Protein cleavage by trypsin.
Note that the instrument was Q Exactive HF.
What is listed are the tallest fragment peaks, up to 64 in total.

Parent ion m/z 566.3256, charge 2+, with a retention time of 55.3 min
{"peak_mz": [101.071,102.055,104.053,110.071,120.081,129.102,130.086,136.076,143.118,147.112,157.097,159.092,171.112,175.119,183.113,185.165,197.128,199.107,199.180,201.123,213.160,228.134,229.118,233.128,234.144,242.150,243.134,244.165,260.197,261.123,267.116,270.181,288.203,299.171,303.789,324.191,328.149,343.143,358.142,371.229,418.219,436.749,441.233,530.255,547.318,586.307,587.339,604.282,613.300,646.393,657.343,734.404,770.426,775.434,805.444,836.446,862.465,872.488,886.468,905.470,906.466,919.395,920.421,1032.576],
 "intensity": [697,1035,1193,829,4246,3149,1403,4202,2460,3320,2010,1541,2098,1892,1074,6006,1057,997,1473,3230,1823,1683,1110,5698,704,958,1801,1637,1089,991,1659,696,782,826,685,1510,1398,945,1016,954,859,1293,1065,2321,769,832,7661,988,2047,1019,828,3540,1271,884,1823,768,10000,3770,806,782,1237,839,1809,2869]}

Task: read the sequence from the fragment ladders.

The uncharged mass of the precursor at m/z 566.3256 (2+) is 1130.637 Da.

The y-ion series, read from the C-terminus, with a start of 19.018 (water plus a proton):
y1 147.112: +128.094 = K
y2 260.197: +113.085 = L/I
y? 587.339: +327.142 = an unassigned stretch
y? 734.404: +147.065 = F
y? 805.444: +71.040 = A
y? 862.465: +57.021 = G
y? 1032.576: +170.111 = possibly A + V, or G + L/I
Difference between MH+ and the last y ion: 99.07 = V

For the b series, read from the N-terminus and start from a proton (1.007):
b? 157.097: +156.090 = possibly R, or G + V
b? 270.181: +113.084 = L/I

The complement of y 1032.576 lies 57.02 from b 157.097: G

Partial sequence: VGLGAF[gap 327.142]LK. L stands for leucine or isoleucine, which have the same mass.

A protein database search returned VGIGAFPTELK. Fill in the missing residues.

The gap of 327.142 is PTE, calculated 327.143.
The whole peptide comes to 1130.634 Da, against 1130.637 measured.

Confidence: confident, 99%
Peak identities: y1 = 147.112 | y2 = 260.197 | y5 = 587.339 | y6 = 734.404 | y7 = 805.444 | y8 = 862.465 | y10 = 1032.576 | b2 = 157.097 | b3 = 270.181 | y1-NH3 = 130.086 | y3-H2O = 371.229 | a2 = 129.102 | internal-GIG = 228.134 | internal-IGA = 242.150 | internal-GIGA = 299.171 | internal-PTE = 328.149 | internal-PTEL = 441.233 | imm(E) = 102.055 | imm(F) = 120.081